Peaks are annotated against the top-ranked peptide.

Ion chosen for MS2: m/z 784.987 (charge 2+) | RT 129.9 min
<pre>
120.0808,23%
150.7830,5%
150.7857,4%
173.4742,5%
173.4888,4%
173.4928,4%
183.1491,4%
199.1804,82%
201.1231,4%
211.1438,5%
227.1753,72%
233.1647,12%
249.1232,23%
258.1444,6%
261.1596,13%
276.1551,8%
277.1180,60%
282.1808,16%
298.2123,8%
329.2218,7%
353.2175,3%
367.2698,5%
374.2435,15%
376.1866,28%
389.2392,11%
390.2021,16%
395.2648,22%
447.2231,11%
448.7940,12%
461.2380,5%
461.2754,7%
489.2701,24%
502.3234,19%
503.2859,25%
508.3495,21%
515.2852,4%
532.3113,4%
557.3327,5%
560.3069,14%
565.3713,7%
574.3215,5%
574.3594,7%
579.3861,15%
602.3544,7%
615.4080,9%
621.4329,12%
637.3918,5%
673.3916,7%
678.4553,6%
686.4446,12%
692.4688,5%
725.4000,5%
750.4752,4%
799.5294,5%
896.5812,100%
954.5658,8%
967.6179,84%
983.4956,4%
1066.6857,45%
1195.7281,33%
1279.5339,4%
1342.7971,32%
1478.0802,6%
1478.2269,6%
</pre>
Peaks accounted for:
896.58 y8
967.62 y9
199.18 a2
227.18 b2
277.12 int. FE
1066.69 y10
1195.73 y11
1342.80 y12
376.19 int. FEV
503.29 b4
489.27 int. LFEV
120.08 immonium F
249.12 int. FE-CO
395.26 int. PLAL
508.35 int. PLALL
502.32 y4
282.18 int. APL
390.20 int. LFE
374.24 b3
261.16 int. LF
621.43 int. PLALLI
686.44 y6
233.16 int. LF-CO
448.79 y8^2
447.22 int. FEVA
389.24 y3
615.41 y5
298.21 int. LAL
954.57 b9
276.16 y2
602.35 b5
673.39 b6
574.36 a5
258.14 y2-H2O
211.14 int. PL
799.53 y7
183.15 int. PL-CO
353.22 int. APLA
Possible identities: {"ILFEVAPLALLIEK": 0.99}
PTMs: none | Chemical formula: C77H129N15O19 | Share of listed intensity explained: 86% | Neutral mass: 1567.959 Da | Order not shown by the fragments: E13-K14

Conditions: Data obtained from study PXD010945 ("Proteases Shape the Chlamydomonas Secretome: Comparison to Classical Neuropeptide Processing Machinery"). The origin of the sample is Chlamydomonas reinhardtii. Conditions of this sample: material: soluble secretome of mating gametes; extract: SDS-PAGE gel slice, tryptic digest. The proteins had been digested by trypsin. The data come from Orbitrap Fusion.